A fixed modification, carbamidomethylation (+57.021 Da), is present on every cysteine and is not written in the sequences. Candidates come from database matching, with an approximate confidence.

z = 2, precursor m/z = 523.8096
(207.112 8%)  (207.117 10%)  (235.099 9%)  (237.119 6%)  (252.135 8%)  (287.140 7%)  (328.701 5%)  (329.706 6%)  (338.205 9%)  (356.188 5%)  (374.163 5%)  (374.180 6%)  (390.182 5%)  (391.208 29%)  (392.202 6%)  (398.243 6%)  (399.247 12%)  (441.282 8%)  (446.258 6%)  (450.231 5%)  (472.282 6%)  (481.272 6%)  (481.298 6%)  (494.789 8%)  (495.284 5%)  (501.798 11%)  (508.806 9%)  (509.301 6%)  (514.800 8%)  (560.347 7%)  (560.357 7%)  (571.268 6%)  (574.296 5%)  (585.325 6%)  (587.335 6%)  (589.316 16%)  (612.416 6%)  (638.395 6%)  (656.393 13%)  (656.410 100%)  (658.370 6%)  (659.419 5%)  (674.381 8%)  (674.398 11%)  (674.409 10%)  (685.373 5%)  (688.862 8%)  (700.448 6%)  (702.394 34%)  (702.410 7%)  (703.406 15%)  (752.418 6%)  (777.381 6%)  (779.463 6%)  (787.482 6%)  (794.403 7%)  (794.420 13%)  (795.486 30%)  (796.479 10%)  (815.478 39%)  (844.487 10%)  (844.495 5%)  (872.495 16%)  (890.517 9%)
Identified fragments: 656.410 [y6], 391.208 [b3], 589.316 [b5], 702.394 [b6], 815.478 [b7], 872.495 [b8], 441.282 [y4-NH3], 638.395 [y6-H2O], 795.486 [y7-NH3], 398.243 [y7-NH3^2+], 374.180 [b3-NH3], 685.373 [b6-NH3], 207.112 [a2], 674.398 [a6], 787.482 [a7], 514.800 [precursor-H2O^2+]
Peptide candidates: {"SFRPTLIGR": 0.99}
Elemental formula: C47H79N15O12
Theoretical neutral mass: 1045.6033 Da
Precursor error: +1.3 ppm
Explained intensity: 48%
Bond coverage: 5 of 8
Protein's organism: Candidatus Lokiarchaeum
Observed mass: 1045.605 Da
Order not fixed by the main ion series: S1-R3, P4-T5

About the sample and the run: The analysed material came from Candidatus Lokiarchaeum ossiferum. Experimental condition: material: formaldehyde-crosslinked cell lysate; treatment: anti-Lokiactin antibody pull-down; extract: immunoprecipitation, on-bead digest. The proteins were cleaved with trypsin. Source instrument: timsTOF HT.